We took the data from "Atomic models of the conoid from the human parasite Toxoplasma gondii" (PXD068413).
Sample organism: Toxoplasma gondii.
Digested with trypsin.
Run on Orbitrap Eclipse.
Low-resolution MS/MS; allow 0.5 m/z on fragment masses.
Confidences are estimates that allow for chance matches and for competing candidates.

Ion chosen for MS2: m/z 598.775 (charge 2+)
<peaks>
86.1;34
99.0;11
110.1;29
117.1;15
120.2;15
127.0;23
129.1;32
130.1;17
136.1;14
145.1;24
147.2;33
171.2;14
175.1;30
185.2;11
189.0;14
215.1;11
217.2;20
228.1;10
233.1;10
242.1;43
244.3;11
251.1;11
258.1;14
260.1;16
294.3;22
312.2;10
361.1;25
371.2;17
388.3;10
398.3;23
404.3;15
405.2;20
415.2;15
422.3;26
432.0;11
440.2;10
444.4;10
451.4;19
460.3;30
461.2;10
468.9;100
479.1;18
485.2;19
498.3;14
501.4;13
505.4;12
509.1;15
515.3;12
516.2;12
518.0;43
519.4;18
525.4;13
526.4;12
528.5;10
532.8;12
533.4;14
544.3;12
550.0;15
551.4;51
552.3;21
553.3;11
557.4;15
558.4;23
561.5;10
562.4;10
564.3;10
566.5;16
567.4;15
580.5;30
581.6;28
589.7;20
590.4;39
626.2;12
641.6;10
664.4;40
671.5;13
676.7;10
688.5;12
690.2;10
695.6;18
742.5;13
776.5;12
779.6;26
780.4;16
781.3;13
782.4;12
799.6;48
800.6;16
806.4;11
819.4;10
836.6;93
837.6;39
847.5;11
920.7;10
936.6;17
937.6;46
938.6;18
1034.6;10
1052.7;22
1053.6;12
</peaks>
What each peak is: {"imm L/I": 86.1, "a2": 117.1, "imm F": 120.2, "b2-H2O": 127.0, "y1-H2O": 129.1, "b2": 145.1, "y1": 147.2, "b3-H2O": 242.1, "b3": 260.1, "y2": 294.3, "b4": 361.1, "y3-H2O": 404.3, "y3": 422.3, "b6-H2O": 515.3, "b6 or y4-H2O": 533.4, "y4": 551.4, "y4 iso1": 552.3, "y5": 664.4, "y6": 779.6, "y6 iso1": 780.4, "y7": 836.6, "y7 iso1": 837.6, "y8": 937.6, "y8 iso1": 938.6, "y9": 1052.7, "y9 iso1": 1053.6}
Sequence: GSDTGDLEQFK [confident, 99%]
Calculated mass: 1195.5357 Da
Bond coverage: 9 of 10
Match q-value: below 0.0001
Source protein: Calmodulin (CAM2, S8F4K2)
Position in protein: 49-59
Measured neutral mass: 1195.535 Da